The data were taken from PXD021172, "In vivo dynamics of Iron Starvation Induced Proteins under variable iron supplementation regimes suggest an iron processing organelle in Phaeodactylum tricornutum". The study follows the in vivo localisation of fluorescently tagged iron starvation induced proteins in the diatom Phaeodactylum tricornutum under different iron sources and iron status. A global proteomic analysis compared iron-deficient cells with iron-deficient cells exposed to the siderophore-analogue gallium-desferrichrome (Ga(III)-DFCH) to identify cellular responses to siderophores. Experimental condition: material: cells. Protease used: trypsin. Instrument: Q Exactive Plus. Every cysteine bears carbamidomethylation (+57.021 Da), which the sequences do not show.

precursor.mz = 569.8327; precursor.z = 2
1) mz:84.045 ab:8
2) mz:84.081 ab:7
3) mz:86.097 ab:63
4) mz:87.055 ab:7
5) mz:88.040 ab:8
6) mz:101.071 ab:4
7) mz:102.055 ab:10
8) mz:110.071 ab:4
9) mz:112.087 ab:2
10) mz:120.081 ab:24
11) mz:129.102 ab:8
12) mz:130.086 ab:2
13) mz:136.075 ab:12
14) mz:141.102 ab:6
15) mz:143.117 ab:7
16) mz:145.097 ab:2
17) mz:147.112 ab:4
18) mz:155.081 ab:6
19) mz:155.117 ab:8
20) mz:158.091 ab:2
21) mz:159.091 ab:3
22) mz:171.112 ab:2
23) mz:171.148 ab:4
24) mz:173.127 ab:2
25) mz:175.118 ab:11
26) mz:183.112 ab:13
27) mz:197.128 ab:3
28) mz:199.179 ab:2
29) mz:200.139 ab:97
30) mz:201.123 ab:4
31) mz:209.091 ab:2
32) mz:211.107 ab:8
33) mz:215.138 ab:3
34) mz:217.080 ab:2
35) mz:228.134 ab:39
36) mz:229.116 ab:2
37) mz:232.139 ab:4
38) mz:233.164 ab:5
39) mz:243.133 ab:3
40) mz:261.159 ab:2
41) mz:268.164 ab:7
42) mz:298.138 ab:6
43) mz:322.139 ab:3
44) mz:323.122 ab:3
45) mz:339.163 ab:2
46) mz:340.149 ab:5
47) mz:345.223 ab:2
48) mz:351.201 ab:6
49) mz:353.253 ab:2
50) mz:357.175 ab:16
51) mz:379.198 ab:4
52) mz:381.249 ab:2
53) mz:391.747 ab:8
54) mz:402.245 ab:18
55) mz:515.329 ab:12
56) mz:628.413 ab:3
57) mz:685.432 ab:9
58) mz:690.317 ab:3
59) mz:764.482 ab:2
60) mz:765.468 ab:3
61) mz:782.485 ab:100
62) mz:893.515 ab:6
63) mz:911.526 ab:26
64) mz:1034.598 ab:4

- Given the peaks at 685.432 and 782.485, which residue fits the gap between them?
  The gap amounts to 97.053; the matching residue is proline (P) at residue mass 97.053.

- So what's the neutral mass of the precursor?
  1137.651 Da, where the mass equals 2 times (m/z − 1.00728).

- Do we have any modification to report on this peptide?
  No modifications to list.

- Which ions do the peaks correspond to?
  175.118: y1; 232.139: y2; 345.223: y3; 402.245: y4; 515.329: y5; 628.413: y6; 685.432: y7; 782.485: y8; 391.747: y8++; 911.526: y9; 228.134: b2; 357.175: b3; 158.091: y1-NH3; 893.515: y9-H2O; 211.107: b2-NH3; 339.163: b3-H2O; 340.149: b3-NH3; 87.055: a1; 200.139: a2; 143.117: int. GL-CO; 155.081: int. PG; 171.112: int. GL; 215.138: int. IE-CO; 243.133: int. IE; 268.164: int. PGL; 381.249: int. PGLL; 84.045: imm E-H2O; 86.097: imm L/I; 102.055: imm E; 112.087: imm R-NH3

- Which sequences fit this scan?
  NIEPGLLGLGR [very strong]

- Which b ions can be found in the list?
  b2 and b3.

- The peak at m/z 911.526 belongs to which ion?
  The m/z 911.526 peak is y9, meaning the last 9 residues (EPGLLGLGR), charge 1+.

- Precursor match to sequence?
  By calculation the m/z is 569.8326, which means an error of +0.2 ppm.

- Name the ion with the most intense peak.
  Identity of m/z 782.485: y8 - the last 8 residues (PGLLGLGR), charge 1+.